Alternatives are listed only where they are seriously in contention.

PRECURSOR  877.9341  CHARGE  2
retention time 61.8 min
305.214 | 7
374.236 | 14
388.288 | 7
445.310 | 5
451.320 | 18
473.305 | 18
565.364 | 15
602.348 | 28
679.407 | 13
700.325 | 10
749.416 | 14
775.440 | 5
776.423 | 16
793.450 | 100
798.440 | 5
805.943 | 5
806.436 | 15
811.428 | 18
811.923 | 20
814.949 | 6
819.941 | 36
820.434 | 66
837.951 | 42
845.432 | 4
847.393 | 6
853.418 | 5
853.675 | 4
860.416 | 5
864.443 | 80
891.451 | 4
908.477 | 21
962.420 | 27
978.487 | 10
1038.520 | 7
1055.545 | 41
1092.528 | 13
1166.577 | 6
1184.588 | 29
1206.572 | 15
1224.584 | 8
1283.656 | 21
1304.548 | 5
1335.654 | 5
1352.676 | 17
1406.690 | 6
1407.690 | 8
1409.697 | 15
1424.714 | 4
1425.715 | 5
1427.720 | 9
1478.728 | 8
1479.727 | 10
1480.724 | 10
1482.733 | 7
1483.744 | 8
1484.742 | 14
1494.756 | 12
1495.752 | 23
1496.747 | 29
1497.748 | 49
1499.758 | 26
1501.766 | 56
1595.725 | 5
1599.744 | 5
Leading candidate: [TMTpro]-S[Phospho]VEFDNNNK[TMTpro]
ID confidence: firm
Also possible: none close
Modified residues: a TMTpro tag on the N-terminus, phosphorylation on S1 and a TMTpro tag on K9 | Calculated monoisotopic mass: 1753.8533 Da | Cleavages seen: 8 of 8 | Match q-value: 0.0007 | Protein's organism: Plasmodium falciparum | Order taken from the database: none
Peak labels: 305.21 tag ion, 451.32 y1, 473.31 b2-H3PO4, 565.36 y2, 602.35 b3-H3PO4, 679.41 y3, 700.33 b3, 749.42 b4-H3PO4, 775.44 y4-H2O, 776.42 y4-NH3, 793.45 y4, 847.39 b4, 864.44 b5-H3PO4, 891.45 y5-NH3, 908.48 y5, 962.42 b5, 978.49 b6-H3PO4, 1038.52 y6-NH3, 1055.55 y6, 1092.53 b7-H3PO4, 1166.58 y7-H2O, 1184.59 y7, 1206.57 b8-H3PO4, 1283.66 y8, 1304.55 b8

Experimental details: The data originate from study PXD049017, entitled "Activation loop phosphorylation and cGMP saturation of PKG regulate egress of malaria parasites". The origin of the sample is Plasmodium falciparum 3D7. Sample conditions: strain: 3D7; material: schizonts; treatment: compound 2 for 2 h then washout for 15 min; extract: phosphopeptides (SMOAC TiO2 and Fe-NTA), high pH reversed-phase fraction; tmt mix: PKG-GFP control, pkg T695A and pkg T695E lines (rapamycin treated), 3 biological x 2 technical replicates; fraction: 4. Proteolytic enzyme: trypsin. The peptide ions were fragmented by CID; the mass spectrometer was Orbitrap Eclipse.